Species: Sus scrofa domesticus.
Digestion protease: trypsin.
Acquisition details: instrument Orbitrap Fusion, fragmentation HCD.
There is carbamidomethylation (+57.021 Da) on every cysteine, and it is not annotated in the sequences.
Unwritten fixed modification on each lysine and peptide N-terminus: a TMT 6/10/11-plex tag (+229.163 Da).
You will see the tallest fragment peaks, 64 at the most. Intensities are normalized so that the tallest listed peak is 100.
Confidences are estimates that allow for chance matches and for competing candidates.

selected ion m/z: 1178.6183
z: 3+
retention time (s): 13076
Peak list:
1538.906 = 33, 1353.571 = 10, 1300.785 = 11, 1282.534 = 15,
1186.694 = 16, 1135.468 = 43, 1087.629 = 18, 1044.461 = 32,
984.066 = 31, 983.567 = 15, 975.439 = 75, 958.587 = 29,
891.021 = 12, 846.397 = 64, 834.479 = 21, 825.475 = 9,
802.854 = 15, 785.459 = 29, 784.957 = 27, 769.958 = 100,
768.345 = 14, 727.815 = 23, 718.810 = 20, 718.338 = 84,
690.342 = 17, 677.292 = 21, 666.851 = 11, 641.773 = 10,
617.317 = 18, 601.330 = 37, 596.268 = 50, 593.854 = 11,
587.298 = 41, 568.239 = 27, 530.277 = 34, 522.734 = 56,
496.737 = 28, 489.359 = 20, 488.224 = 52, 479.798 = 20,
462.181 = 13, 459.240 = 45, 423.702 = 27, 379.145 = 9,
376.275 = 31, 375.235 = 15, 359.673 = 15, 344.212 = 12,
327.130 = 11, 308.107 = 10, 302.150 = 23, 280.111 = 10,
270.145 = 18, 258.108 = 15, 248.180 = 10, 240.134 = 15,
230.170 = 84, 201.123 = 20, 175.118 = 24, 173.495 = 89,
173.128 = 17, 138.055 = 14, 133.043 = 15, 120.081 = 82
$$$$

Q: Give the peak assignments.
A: 175.118 -> y_1, 375.235 -> y_3, 601.330 -> y_5, 958.587 -> y_6, 479.798 -> y_6^2, 1087.629 -> y_7, 1186.694 -> y_8, 593.854 -> y_8^2, 1538.906 -> y_12, 769.958 -> y_12^2, 834.479 -> y_13^2, 891.021 -> y_14^2, 344.212 -> b_1, 459.240 -> b_2, 530.277 -> b_3, 587.298 -> b_4, 718.338 -> b_5, 846.397 -> b_6, 975.439 -> b_7, 1135.468 -> b_8, 1282.534 -> b_9, 1353.571 -> b_10, 825.475 -> y_13-18^2, 690.342 -> a_5, 173.128 -> int TV-28, 201.123 -> int TV, 240.134 -> int PAA, 258.108 -> int QE, 280.111 -> int CF-28, 308.107 -> int CF, 379.145 -> int CFA, 120.081 -> immonium F, 133.043 -> immonium C(cam), 230.170 -> whole tag

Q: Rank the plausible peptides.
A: NDAGMQECFATVSILEPAAIVEKPESIR [high]

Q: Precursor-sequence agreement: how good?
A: Expected m/z 1178.6177; deviation +0.5 ppm.

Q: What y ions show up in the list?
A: y1, y3, y5, y6, y7, y8, y12, y13 and y14.

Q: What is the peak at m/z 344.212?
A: The peak at m/z 344.212 is b_1: the first residue (N), charge 1+.